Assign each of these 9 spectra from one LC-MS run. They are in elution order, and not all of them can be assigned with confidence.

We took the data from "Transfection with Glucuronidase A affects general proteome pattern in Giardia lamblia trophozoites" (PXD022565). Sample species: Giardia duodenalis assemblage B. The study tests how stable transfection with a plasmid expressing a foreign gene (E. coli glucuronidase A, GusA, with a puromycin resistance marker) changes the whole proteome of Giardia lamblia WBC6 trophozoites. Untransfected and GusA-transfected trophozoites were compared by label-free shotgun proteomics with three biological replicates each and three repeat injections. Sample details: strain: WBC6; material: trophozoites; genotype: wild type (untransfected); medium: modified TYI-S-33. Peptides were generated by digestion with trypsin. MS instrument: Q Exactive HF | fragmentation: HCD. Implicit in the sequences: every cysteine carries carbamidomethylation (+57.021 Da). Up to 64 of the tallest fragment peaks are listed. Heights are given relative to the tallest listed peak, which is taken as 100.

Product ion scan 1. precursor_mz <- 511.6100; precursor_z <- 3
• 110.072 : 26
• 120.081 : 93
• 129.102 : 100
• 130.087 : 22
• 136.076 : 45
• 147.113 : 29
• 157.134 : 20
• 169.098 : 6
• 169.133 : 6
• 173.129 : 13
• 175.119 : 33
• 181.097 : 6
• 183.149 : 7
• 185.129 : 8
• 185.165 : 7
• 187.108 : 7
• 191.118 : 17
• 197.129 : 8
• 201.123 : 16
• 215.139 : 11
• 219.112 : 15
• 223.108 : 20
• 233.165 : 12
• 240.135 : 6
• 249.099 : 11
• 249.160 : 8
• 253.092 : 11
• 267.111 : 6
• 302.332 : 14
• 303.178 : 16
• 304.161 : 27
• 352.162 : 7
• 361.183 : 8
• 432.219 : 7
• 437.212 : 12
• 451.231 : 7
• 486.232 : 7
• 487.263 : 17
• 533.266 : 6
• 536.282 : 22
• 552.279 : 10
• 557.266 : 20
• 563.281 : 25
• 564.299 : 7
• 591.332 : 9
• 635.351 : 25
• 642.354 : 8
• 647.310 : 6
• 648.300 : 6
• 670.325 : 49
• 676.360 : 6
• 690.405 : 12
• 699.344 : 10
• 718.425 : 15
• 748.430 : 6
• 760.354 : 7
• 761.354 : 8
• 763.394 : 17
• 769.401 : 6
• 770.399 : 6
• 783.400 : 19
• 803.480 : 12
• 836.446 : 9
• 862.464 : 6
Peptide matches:
1. RVDDAIVSLSEATR with an M+1 precursor	confident, 99%
Modified residues: none | Chemical formula: C63H110N20O24 | Calculated monoisotopic mass: 1530.8002 Da
Ion assignments:
120.081,b2-NH3++
175.119,y1+
486.232,b4+
557.266,b5+
563.281,y5+
676.360,y6+
763.394,y7+
862.464,y8+

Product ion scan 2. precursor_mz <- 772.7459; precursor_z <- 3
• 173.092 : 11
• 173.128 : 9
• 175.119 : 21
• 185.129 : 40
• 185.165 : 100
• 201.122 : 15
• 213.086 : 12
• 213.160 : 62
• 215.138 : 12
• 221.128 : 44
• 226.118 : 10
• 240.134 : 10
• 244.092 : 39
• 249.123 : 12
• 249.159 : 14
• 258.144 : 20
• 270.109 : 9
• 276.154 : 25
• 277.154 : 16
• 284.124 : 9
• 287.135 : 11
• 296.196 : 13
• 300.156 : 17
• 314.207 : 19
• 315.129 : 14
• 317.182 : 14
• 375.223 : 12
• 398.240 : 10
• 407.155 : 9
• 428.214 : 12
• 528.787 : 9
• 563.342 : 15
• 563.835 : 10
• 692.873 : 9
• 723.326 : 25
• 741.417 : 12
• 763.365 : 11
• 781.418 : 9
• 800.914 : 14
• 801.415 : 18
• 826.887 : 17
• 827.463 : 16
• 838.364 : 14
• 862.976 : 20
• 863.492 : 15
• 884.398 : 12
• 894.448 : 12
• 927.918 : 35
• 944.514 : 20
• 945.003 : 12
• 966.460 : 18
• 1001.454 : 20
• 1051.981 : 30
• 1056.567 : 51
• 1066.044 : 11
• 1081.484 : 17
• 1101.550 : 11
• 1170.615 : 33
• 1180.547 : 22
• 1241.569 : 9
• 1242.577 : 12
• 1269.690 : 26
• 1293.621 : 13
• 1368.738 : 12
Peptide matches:
1. LADQYATALVVNPADKQAAVEK with an M+1 precursor	confident, 99%
Modified residues: none | Chemical formula: C102H167N27O34 | Calculated monoisotopic mass: 2314.2169 Da
Ion assignments:
185.129,b2+
258.144,y2-H2O+
276.154,y2+
284.124,int PAD
300.156,b3+
315.129,int ADQ
375.223,y3+
407.155,int DQY
428.214,b4+
528.787,y10++
741.417,y14++
763.365,b7+
827.463,y16++
862.976,y17++
944.514,y18++
1056.567,y10+
1066.044,y20++
1170.615,y11+
1269.690,y12+
1368.738,y13+

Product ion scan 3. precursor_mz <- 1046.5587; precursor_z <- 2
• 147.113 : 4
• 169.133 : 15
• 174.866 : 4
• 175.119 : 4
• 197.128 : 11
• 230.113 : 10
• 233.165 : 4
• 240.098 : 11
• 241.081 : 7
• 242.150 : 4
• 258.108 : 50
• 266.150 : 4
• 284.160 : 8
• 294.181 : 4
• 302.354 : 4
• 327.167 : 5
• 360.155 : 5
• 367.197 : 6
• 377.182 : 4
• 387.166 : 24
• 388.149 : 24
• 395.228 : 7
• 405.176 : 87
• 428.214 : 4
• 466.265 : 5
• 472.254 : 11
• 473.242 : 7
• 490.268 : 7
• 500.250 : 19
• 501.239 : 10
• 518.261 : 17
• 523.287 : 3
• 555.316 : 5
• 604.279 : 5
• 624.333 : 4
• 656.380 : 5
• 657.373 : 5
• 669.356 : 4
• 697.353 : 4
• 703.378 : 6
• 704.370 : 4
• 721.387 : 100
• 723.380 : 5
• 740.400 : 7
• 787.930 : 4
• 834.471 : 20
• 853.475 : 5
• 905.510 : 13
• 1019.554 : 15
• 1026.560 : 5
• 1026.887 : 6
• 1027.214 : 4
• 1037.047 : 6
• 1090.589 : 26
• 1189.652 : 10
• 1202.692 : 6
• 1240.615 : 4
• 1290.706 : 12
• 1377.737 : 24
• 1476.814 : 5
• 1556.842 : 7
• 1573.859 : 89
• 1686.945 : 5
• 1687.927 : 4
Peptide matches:
1. QEFLPVSTVANALPTQTFK with an M+1 precursor	confident, 99%
Modified residues: none | Chemical formula: C96H151N23O29 | Calculated monoisotopic mass: 2090.1048 Da
Ion assignments:
147.113,y1+
169.133,int PV-CO
197.128,int PV
230.113,a2+
240.098,b2-H2O+
241.081,b2-NH3+
258.108,b2+
266.150,int PVS-H2O
284.160,int PVS
294.181,y2+
327.167,int PTQ
377.182,a3+
387.166,b3-H2O+
388.149,b3-NH3+
395.228,y3+
405.176,b3+
428.214,int PTQT
490.268,a4+
500.250,b4-H2O+
501.239,b4-NH3+
518.261,b4+
523.287,y4+
555.316,int PVSTVA
624.333,y5+
697.353,b6-NH3+
703.378,y6-H2O+
721.387,y6+
834.471,y7+
905.510,y8+
1019.554,y9+
1037.047,precursor-H2O++
1090.589,y10+
1189.652,y11+
1240.615,b12-NH3+
1290.706,y12+
1377.737,y13+
1476.814,y14+
1556.842,y15-NH3+
1573.859,y15+
1686.945,y16+

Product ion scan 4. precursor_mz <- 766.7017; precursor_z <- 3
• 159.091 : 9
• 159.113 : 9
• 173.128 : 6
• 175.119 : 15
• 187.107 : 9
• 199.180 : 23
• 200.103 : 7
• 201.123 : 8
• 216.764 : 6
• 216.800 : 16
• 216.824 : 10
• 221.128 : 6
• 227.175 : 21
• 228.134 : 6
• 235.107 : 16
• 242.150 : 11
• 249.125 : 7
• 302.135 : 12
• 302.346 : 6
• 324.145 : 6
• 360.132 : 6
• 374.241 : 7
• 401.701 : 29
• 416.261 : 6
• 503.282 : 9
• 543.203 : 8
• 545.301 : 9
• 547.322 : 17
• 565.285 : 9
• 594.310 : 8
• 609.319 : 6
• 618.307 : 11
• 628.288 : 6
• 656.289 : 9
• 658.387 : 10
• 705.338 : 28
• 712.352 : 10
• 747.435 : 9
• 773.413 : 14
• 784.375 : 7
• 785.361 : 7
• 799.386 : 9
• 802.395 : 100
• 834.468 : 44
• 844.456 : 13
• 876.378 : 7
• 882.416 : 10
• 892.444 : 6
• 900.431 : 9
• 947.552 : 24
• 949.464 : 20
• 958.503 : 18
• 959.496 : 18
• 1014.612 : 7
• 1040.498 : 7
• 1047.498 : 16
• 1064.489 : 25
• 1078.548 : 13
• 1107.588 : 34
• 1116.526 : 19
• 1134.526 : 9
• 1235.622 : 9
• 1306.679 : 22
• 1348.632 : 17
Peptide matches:
1. LQWHFSTFSVDFPSDENLK with an M+1 precursor	confident, 99%
Modified residues: none | Chemical formula: C107H149N25O32 | Calculated monoisotopic mass: 2296.0800 Da | Source protein: Dynein heavy chain (QR46_2868, A0A132NSU9)
Ion assignments:
159.091,imm W
159.113,int SV-CO
187.107,int SV
221.128,int TF-CO
228.134,int NL
235.107,int FS
242.150,b2+
249.125,int TF
302.135,int SVD
324.145,int WH
374.241,y3+
401.701,y7++
503.282,y4+
543.203,int PSDEN
565.285,b4+
618.307,y5+
656.289,int PSDENL
705.338,y6+
712.352,b5+
784.375,y7-H2O+
785.361,y7-NH3+
799.386,b6+
802.395,y7+
882.416,b7-H2O+
900.431,b7+
949.464,y8+
1047.498,b8+
1064.489,y9+
1116.526,b9-H2O+
1134.526,b9+
1348.632,b11+

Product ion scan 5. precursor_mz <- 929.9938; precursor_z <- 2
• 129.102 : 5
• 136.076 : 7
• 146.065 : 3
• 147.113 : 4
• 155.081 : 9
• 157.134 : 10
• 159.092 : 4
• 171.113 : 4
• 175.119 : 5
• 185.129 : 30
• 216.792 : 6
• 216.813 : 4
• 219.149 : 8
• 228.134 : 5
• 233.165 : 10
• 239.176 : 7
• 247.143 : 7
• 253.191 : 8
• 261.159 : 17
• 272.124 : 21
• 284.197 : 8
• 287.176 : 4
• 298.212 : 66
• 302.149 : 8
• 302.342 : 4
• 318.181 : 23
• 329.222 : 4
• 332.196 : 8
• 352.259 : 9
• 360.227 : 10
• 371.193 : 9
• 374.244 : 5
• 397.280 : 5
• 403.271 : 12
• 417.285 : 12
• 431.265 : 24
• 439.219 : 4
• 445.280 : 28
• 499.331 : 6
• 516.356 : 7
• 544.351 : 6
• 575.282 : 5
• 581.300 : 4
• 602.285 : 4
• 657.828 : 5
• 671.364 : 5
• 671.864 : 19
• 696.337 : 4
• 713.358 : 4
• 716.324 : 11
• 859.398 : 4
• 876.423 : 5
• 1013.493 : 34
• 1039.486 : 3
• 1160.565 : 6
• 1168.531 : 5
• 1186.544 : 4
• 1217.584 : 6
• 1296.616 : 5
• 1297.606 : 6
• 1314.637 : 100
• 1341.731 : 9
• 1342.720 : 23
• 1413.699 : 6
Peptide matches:
1. ALIFVPGFPSLNYYEK with an M+1 precursor	confident, 99%
Modified residues: none | Chemical formula: C92H132N18O23 | Calculated monoisotopic mass: 1856.9713 Da | Source protein: Molecular chaperone/ Grp94/Hsp90 (QR46_0313, A0A132NZV9)
Ion assignments:
129.102,y1-H2O+
136.076,imm Y
147.113,y1+
155.081,int PG
157.134,a2+
185.129,b2+
219.149,int FV-CO
228.134,int LN
233.165,int IF-CO
247.143,int FV
261.159,int IF
298.212,b3+
302.149,int PGF
360.227,int IFV
374.244,int LIF
417.285,a4+
439.219,y3+
445.280,b4+
516.356,a5+
544.351,b5+
575.282,int PSLNY
602.285,y4+
657.828,y11++
716.324,y5+
1013.493,y8+
1160.565,y9+
1217.584,y10+
1296.616,y11-H2O+
1297.606,y11-NH3+
1314.637,y11+
1413.699,y12+

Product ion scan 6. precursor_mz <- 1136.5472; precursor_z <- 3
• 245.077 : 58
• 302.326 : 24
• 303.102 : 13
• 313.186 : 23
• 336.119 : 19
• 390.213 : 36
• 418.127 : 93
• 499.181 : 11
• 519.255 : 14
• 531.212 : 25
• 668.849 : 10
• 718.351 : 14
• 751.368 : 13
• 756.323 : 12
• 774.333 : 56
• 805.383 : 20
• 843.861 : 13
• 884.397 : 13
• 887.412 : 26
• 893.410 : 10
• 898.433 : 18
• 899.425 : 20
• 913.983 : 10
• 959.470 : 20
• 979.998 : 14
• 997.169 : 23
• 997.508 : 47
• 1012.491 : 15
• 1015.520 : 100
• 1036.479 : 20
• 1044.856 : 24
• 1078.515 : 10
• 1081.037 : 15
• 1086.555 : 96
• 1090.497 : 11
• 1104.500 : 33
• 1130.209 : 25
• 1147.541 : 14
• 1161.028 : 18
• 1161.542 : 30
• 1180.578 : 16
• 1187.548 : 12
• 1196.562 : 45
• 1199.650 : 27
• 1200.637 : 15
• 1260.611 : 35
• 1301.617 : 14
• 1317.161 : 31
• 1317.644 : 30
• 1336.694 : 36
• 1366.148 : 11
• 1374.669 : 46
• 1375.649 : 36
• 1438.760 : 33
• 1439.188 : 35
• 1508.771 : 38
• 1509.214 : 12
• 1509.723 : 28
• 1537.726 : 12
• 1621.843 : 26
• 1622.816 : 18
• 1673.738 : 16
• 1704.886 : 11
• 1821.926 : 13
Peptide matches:
1. MEDLK[Carbamyl]DICAQAMHTVLGDHIAPLSAQEGWK	tentative, 40%
2. [Carbamyl]-MEDLKDICAQAMHTVLGDHIAPLSAQEGWK	doubtful, 10%
Too few site-determining ions to place the modification firmly.
Ion assignments, assuming the first:
245.077,int ED
390.213,y3+
519.255,y4+
668.849,y12++
718.351,y6+
805.383,y7+
979.998,y18++
997.508,y9-H2O+
1015.520,y9+
1036.479,b18++
1081.037,y20++
1086.555,y10+
1161.542,b20++
1180.578,y22++
1199.650,y11+
1260.611,y23++
1317.161,y24++
1336.694,y12+
1366.148,y25-NH3++
1374.669,y25++
1508.771,y14+
1509.723,b27++
1621.843,y15+
1821.926,y17+

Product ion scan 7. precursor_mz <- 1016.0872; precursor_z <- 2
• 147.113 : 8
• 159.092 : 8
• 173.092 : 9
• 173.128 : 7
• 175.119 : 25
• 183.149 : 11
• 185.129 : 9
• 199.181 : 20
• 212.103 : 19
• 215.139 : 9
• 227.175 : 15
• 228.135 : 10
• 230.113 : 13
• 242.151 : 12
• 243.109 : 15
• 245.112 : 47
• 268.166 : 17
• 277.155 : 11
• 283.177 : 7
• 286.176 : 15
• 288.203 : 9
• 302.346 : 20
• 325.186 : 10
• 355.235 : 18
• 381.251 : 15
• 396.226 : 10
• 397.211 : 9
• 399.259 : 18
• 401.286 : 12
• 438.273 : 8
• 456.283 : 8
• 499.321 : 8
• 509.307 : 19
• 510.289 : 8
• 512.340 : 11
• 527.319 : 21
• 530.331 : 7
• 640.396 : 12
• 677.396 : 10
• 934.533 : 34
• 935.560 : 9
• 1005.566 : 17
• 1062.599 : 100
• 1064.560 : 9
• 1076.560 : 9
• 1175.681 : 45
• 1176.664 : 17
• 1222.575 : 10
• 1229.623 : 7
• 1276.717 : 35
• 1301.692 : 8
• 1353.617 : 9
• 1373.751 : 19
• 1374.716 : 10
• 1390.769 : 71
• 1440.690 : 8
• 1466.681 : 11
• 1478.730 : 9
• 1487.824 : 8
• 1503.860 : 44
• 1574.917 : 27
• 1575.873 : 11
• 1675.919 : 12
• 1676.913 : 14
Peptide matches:
1. LLQTAINTLGAGTVFEILR with an M+1 precursor	confident, 99%
Modified residues: none | Chemical formula: C92H156N24O27 | Calculated monoisotopic mass: 2029.1572 Da | Source protein: non-specific serine/threonine protein kinase (QR46_0180, A0A132P1K1)
Ion assignments:
173.092,int TA
175.119,y1+
185.129,int AI
199.181,a2+
212.103,int QT-H2O
215.139,int TL
227.175,b2+
228.135,int IN
230.113,int QT
242.151,int LQ
268.166,int TAI-H2O
286.176,int TAI
288.203,y2+
355.235,b3+
401.286,y3+
438.273,b4-H2O+
456.283,b4+
499.321,a5+
509.307,b5-H2O+
510.289,b5-NH3+
527.319,b5+
530.331,y4+
640.396,b6+
677.396,y5+
934.533,y8+
1005.566,y9+
1062.599,y10+
1175.681,y11+
1276.717,y12+
1373.751,y13-NH3+
1390.769,y13+
1503.860,y14+
1574.917,y15+
1675.919,y16+
1676.913,y16+ iso1

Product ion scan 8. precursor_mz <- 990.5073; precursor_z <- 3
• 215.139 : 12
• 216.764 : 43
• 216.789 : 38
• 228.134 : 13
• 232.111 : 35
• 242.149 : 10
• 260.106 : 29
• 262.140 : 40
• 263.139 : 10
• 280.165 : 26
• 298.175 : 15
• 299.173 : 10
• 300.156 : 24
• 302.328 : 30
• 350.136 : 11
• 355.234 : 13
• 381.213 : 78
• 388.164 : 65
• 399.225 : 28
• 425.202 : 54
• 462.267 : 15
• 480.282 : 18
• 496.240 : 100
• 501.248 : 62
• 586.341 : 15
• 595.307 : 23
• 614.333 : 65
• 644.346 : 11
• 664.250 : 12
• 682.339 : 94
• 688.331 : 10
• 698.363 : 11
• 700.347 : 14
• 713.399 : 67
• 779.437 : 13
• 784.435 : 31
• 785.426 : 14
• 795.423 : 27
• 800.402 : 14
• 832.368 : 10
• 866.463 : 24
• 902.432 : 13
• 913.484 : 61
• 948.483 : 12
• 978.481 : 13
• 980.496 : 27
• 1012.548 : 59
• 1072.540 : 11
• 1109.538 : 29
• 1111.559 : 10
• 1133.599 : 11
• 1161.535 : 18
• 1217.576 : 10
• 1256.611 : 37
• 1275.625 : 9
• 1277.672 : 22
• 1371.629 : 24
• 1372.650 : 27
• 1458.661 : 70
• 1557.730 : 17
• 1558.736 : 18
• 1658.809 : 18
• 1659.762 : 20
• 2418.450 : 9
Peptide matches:
1. CVQLLVAEVPSLTVSDFENAISVAYDK with an M+2 precursor	confident, 99%
Modified residues: only the fixed ones | Chemical formula: C132H211N31O44S | Calculated monoisotopic mass: 2966.4947 Da
Ion assignments:
215.139,int LT
228.134,int VQ
232.111,a2+
242.149,int QL
260.106,b2+
262.140,y2+
280.165,int PSL-H2O
298.175,int PSL
299.173,int NAI
300.156,int VAE
350.136,int SDF
355.234,int QLL
388.164,b3+
399.225,int VAEV
425.202,y3+
496.240,y4+
501.248,b4+
586.341,a5+
595.307,y5+
614.333,b5+
682.339,y6+
713.399,b6+
784.435,b7+
795.423,y7+
866.463,y8+
913.484,b8+
978.481,y18++
980.496,y9+
1012.548,b9+
1109.538,y10+
1256.611,y11+
1371.629,y12+
1458.661,y13+
1557.730,y14+
1558.736,y14+ iso1
1658.809,y15+

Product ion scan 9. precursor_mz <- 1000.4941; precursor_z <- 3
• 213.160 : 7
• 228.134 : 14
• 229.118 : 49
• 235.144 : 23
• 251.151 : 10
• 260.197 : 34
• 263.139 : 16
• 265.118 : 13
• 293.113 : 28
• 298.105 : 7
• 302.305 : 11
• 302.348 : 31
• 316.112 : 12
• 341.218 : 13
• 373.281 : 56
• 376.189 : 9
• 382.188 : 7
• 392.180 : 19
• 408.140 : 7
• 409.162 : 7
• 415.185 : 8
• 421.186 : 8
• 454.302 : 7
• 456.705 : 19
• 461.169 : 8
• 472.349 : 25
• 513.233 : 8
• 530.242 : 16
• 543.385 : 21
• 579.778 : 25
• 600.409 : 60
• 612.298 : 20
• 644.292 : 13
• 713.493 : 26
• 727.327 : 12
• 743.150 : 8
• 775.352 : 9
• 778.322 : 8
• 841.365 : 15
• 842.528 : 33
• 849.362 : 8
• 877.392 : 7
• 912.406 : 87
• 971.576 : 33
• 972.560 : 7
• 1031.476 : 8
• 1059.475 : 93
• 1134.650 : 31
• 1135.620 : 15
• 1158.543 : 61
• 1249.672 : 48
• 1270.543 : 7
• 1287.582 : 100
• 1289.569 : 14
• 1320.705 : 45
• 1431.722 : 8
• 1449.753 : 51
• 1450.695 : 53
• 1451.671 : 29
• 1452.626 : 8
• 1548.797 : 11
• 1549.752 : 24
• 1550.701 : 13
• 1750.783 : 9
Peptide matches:
1. HLMMVDNAFVEYVEADYEELGAVLLK with an M+1 precursor	confident, 99%
Modified residues: none | Chemical formula: C136H208N30O42S2 | Calculated monoisotopic mass: 2997.4504 Da
Ion assignments:
213.160,int VL
228.134,int GAV
229.118,int VE
235.144,int YV-CO
251.151,b2+
260.197,y2+
263.139,int YV
265.118,int EY-CO
293.113,int EY
298.105,int EAD-H2O
316.112,int EAD
341.218,int LGAV
373.281,y3+
376.189,int FVE
382.188,b3+
392.180,int VEY
408.140,int DYE
415.185,int VEAD
421.186,b7++
456.705,b8++
472.349,y4+
513.233,b4+
530.242,b9++
543.385,y5+
579.778,b10++
600.409,y6+
612.298,b5+
644.292,b11++
713.493,y7+
727.327,b6+
775.352,b13++
841.365,b7+
842.528,y8+
912.406,b8+
971.576,y9+
1031.476,a9+
1059.475,b9+
1134.650,y10+
1158.543,b10+
1249.672,y11+
1270.543,b11-NH3+
1287.582,b11+
1320.705,y12+
1431.722,y13-H2O+
1449.753,y13+
1548.797,y14+